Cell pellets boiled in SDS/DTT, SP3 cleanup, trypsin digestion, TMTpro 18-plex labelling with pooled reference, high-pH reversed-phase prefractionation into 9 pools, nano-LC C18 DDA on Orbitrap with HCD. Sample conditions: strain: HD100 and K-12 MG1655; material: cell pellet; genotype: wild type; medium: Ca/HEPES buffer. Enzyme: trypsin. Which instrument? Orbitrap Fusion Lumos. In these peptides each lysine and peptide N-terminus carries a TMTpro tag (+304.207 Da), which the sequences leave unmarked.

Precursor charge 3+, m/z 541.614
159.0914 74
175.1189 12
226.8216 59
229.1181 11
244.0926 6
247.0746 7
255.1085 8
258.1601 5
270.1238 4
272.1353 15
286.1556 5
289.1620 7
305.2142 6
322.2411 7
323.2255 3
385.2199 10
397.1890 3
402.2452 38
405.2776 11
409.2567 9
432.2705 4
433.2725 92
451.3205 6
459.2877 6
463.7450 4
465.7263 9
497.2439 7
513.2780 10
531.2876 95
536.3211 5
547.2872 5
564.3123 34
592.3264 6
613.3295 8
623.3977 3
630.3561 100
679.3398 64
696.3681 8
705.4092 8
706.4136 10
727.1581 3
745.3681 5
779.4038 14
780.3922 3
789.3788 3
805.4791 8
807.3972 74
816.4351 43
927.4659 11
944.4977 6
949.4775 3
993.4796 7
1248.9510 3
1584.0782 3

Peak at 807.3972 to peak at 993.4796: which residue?
The difference is 186.0824, which corresponds to tryptophan (W), residue mass 186.0793.

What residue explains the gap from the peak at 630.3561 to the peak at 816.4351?
The residue mass of tryptophan (W) is 186.0793, which matches the gap of 186.0790.

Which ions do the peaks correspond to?
m/z 175.1189: y1
m/z 289.1620: y2
m/z 402.2452: y3
m/z 531.2876: y4
m/z 630.3561: y5
m/z 816.4351: y6
m/z 944.4977: y7
m/z 433.2725: b1
m/z 564.3123: b2
m/z 679.3398: b3
m/z 807.3972: b4
m/z 993.4796: b5
m/z 272.1353: y2-NH3
m/z 385.2199: y3-NH3
m/z 513.2780: y4-H2O
m/z 613.3295: y5-NH3
m/z 927.4659: y7-NH3
m/z 463.7450: y7-H2O(2+)
m/z 547.2872: b2-NH3
m/z 405.2776: a1
m/z 536.3211: a2
m/z 779.4038: a4
m/z 229.1181: internal VE
m/z 244.0926: internal DQ
m/z 247.0746: internal MD
m/z 258.1601: internal WV-CO
m/z 286.1556: internal WV
m/z 159.0914: imm. W
m/z 305.2142: cleaved tag

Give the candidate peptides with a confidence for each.
1) QMDQWVELNR - 0.99

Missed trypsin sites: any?
No missed cleavages.

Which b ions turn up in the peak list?
b1, b2, b3, b4 and b5.

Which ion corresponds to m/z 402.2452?
That's y3 at m/z 402.2452, in other words the last 3 residues (LNR), charge 1+.